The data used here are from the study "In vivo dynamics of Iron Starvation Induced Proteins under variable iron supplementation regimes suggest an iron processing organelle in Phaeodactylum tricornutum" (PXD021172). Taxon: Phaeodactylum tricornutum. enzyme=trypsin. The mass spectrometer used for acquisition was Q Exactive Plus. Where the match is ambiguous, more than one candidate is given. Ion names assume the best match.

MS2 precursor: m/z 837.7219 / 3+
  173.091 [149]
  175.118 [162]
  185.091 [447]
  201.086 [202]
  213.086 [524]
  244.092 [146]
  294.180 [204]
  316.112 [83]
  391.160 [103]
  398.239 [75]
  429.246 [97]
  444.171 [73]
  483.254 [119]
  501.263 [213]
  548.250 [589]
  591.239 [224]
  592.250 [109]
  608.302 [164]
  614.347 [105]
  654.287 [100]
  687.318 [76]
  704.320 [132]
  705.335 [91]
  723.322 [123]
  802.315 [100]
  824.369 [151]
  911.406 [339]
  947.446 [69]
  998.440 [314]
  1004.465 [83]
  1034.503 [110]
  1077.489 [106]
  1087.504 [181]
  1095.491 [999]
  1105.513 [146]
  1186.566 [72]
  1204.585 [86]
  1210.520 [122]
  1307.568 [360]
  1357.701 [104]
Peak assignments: 294.180 y2 +FK, 608.302 y5 +NAE, 723.322 y6 +D, 824.369 y7 +T, 911.406 y8 +S, 998.440 y9 +S, 1095.491 y10 +P, 548.250 y10++, 1210.520 y11 +D, 1307.568 y12 +P, 654.287 y12++, 1034.503 y19++, 201.086 b2 +AE, 316.112 b3 +D, 444.171 b4 +Q, 591.239 b5 +F, 704.320 b6 +L, 947.446 b8 +KD, 1004.465 b9 +G, 1105.513 b10 +T, 1204.585 b11 +V, 1077.489 y10-H2O, 1087.504 b10-H2O, 1186.566 b11-H2O, 173.091 a2, 185.091 internal-PS, 213.086 internal-PD, 244.092 internal-DQ, 391.160 internal-DQF
Possible sequences:
- AEDQFLKDGTVPDPSSTDNAEFK, probability 99%
Modified residues: none
Chemical formula: C108H163N27O42
From protein: Adenosylhomocysteinase (PHATRDRAFT_18319, B7FT14)
Residues: 150-172
Taxon: Phaeodactylum tricornutum
Measured neutral mass: 2510.144 Da